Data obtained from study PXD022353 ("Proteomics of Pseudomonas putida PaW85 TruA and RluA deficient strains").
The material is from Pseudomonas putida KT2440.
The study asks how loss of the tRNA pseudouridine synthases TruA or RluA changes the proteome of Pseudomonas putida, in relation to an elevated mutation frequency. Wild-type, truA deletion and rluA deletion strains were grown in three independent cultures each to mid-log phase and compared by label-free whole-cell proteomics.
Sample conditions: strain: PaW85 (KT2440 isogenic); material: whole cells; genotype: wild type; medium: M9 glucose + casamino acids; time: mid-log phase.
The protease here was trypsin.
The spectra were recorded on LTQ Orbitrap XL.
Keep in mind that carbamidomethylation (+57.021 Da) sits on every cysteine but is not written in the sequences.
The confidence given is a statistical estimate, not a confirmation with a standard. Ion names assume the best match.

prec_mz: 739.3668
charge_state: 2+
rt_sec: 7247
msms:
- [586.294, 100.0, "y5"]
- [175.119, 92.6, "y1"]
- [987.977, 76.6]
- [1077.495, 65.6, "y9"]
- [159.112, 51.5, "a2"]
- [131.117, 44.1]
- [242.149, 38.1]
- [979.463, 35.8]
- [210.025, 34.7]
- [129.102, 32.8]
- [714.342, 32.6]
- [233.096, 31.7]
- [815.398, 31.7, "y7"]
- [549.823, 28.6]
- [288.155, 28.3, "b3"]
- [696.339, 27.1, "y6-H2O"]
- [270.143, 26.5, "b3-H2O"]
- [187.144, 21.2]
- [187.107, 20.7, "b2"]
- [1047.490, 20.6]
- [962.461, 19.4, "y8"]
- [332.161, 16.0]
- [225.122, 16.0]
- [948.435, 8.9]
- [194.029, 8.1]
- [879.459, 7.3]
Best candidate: SVTIDFTQPEGQR
P(correct): 99%
Source protein: CoA-transferase family III (PP_0159, Q88RH1)
Organism: Pseudomonas putida